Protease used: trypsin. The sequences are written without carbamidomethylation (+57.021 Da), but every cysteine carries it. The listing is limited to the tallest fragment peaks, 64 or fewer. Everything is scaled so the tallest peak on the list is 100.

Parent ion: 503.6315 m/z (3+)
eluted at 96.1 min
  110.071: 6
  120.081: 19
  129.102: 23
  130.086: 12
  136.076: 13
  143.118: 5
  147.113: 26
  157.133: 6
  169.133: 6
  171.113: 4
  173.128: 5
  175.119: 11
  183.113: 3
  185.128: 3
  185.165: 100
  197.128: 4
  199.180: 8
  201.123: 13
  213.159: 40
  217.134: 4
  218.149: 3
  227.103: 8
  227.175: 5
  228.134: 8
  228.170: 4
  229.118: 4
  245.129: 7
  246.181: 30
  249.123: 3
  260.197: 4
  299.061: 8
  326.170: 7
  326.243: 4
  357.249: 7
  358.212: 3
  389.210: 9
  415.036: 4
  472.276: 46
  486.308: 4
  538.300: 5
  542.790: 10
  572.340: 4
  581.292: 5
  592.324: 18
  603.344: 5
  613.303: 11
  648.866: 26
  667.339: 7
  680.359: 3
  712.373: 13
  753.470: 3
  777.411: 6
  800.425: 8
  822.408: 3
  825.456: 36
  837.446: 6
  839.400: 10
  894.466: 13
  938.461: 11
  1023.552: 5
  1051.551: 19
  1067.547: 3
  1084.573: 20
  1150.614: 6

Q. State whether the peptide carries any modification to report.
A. None to report.

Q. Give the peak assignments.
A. 147.11 is y1 +K; 246.18 is y2 +V; 472.28 is y4 +PE; 800.43 is y7 +GRD; 1084.57 is y10 +GNL; 542.79 is y10++; 592.32 is y11++ +V; 648.87 is y12++ +L; 213.16 is b2 +VI; 326.24 is b3 +L; 129.10 is y1-H2O; 130.09 is y1-NH3; 228.17 is y2-H2O; 1067.55 is y10-NH3; 185.17 is a2; 143.12 is int(LG-CO); 171.11 is int(LG); 199.18 is int(IL-CO); 201.12 is int(EV-CO); 227.10 is int(PE); 227.18 is int(IL); 228.13 is int(NL); 229.12 is int(EV); 326.17 is int(PEV)

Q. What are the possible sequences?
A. VILVGNLGRDPEVK
Probability: 99%